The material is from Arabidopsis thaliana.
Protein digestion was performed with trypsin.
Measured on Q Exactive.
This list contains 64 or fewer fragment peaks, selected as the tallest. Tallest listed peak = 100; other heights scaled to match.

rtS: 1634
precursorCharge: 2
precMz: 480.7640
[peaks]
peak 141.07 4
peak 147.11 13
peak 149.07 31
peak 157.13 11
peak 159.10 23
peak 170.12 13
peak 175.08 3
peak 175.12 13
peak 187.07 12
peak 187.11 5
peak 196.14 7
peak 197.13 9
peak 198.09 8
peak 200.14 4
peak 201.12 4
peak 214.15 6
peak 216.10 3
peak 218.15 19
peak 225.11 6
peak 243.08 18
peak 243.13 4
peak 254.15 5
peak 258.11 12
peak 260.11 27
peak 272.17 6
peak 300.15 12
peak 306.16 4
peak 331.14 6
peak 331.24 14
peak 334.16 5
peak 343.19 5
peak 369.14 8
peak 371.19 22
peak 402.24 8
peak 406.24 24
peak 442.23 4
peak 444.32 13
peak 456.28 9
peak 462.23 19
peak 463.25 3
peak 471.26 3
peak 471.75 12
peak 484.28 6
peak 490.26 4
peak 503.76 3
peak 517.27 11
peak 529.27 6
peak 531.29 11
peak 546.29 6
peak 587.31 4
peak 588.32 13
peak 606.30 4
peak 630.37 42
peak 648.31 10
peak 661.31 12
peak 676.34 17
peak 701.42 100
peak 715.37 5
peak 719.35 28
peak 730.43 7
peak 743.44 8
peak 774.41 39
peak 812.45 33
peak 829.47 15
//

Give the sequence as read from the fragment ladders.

The precursor, m/z 480.7640 with charge state 2+, has neutral mass 959.513 Da.

Reading from the C-terminal end, the y series starts at water plus a proton (19.018):
y1 147.11: +128.09 = K
y2 218.15: +71.04 = A
y3 331.24: +113.09 = L/I
y4 444.32: +113.08 = L/I
y? 701.42: +257.10 = a gap (could be A + W, or E + Q, in either order)
y? 829.47: +128.05 = Q
The gap from the last y ion to the whole peptide (MH+) is 131.05, which corresponds to M

b series, N-terminal end first, starting from the mass of a proton (1.007):
b2 260.11: +259.10 = a gap (could be C + R, or M + Q, in either order)
b3 331.14: +71.03 = A

Between the cleavages of b 331.14 and y 444.32, by the precursor mass: 186.07 = a gap (could be W, or A + D, or E + G, in either order)

Putting the steps together: MQA<gap 186.07>LLAK. This is not a full sequence. Each L may be isoleucine.

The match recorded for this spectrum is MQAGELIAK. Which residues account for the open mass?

The gap of 186.07 is GE, calculated 186.064.
Calculated mass 959.511 Da; observed 959.513 Da.

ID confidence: near certain
Ion assignments:
mz,ion
147.11,y1
187.07,internal-GE
200.14,y2-H2O
201.12,y2-NH3
218.15,y2
243.08,b2-NH3
243.13,internal-EL
258.11,internal-AGE
260.11,b2
300.15,internal-GEL
331.14,b3
331.24,y3
371.19,internal-AGEL
406.24,y8-H2O++
444.32,y4
701.42,y7
812.45,y8-NH3
829.47,y8